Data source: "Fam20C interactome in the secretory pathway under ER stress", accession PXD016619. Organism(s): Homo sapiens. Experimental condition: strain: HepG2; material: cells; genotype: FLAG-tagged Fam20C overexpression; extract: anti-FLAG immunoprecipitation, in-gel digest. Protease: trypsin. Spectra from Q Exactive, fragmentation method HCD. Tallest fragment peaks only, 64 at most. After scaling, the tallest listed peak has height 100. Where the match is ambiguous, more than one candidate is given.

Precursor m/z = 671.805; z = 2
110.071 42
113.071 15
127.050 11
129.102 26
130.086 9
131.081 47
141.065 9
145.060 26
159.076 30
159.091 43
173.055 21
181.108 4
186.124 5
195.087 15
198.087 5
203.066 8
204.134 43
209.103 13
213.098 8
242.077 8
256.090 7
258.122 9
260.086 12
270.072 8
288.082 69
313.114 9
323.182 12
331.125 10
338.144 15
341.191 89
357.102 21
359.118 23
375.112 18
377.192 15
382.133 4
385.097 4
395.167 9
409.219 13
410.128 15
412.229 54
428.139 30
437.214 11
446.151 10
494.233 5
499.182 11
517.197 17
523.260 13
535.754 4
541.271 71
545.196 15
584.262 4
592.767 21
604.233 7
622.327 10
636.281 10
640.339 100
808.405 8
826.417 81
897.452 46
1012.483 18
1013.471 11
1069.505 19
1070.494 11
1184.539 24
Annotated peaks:
ion	m/z
y(2)	204.134
y(3)	341.191
y(4)	412.229
y(5)	541.271
y(6)	640.339
y(7)	826.417
y(8)	897.452
y(9)	1012.483
y(10)	1069.505
y(11)	1184.539
y(11)++	592.767
y(12)++	636.281
b(2)	159.076
b(4)	331.125
b(5)	446.151
y(1)-H2O	129.102
y(1)-NH3	130.086
y(2)-H2O	186.124
y(3)-H2O	323.182
y(5)-H2O	523.260
y(6)-H2O	622.327
y(7)-H2O	808.405
y(11)-NH3++	584.262
b(2)-H2O	141.065
b(3)-H2O	256.090
b(4)-H2O	313.114
b(5)-H2O	428.139
b(6)-H2O	499.182
a(2)	131.081
internal N[Deamidated]G-CO	145.060
internal N[Deamidated]G	173.055
internal AH-CO	181.108
internal HG	195.087
internal SN[Deamidated]	203.066
internal AH	209.103
internal SN[Deamidated]G-H2O	242.077
internal AW	258.122
internal SN[Deamidated]G	260.086
internal N[Deamidated]GD	288.082
internal EAH	338.144
internal N[Deamidated]GDA	359.118
internal SN[Deamidated]GD	375.112
internal EAHG	395.167
internal VEAH	437.214
imm H	110.071
imm W	159.091
What it could be:
1. ASN[Deamidated]GDAWVEAHGK - firm, 98%
Modifications: deamidation on N3
Formula: C57H83N17O21
Monoisotopic mass: 1341.5949 Da
From protein: Stress-70 protein, mitochondrial (HSPA9, P38646)
Position in protein: 147-159
Observed mass: 1341.595 Da
Order not fixed by the main ion series: G12-K13